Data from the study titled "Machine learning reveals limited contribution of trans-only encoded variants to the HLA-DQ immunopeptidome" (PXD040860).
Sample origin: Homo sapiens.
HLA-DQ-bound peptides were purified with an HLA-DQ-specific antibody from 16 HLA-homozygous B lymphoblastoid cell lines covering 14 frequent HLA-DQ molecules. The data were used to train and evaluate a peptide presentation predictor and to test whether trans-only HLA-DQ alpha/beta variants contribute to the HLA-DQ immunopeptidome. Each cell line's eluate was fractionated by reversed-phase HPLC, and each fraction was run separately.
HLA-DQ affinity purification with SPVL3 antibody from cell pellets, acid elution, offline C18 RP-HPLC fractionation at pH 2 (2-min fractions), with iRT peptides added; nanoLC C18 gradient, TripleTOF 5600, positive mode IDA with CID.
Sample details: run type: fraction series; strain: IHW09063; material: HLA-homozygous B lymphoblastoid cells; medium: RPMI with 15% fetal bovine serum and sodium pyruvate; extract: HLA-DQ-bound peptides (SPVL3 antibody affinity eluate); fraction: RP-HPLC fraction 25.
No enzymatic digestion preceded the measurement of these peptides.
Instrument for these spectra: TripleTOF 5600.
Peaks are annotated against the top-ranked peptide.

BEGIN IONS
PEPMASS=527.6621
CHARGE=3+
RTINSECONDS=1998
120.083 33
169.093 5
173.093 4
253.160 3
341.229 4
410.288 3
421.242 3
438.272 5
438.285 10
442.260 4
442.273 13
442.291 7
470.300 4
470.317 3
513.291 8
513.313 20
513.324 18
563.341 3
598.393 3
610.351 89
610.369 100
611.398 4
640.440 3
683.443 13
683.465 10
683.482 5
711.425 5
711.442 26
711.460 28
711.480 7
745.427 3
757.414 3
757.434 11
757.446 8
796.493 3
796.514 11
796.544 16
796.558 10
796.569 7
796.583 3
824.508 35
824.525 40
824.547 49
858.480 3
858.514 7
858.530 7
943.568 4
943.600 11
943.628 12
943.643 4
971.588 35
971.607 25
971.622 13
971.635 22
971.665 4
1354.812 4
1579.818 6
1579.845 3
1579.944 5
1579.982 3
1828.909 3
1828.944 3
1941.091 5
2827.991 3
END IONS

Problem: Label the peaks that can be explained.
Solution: y2 = 173.093, y4 = 442.273, y5 = 513.313, y6 = 610.369, y7 = 757.434, y13 = 1354.812, b4 = 470.317, b7 = 711.460, b8 = 824.525, b9 = 971.607, a7 = 683.465, a8 = 796.544, a9 = 943.600, int ALR = 341.229, int PALR = 438.285, imm. F = 120.083

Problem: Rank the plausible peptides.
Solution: LLSRVAALFPALRPG [99%]

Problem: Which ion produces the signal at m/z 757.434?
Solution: m/z 757.434: y7, the last 7 residues (FPALRPG), charge 1+.

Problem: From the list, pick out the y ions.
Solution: y2, y4, y5, y6, y7 and y13.

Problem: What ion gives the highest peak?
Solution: The annotation at m/z 610.369 is y6, which stands for the last 6 residues (PALRPG), charge 1+.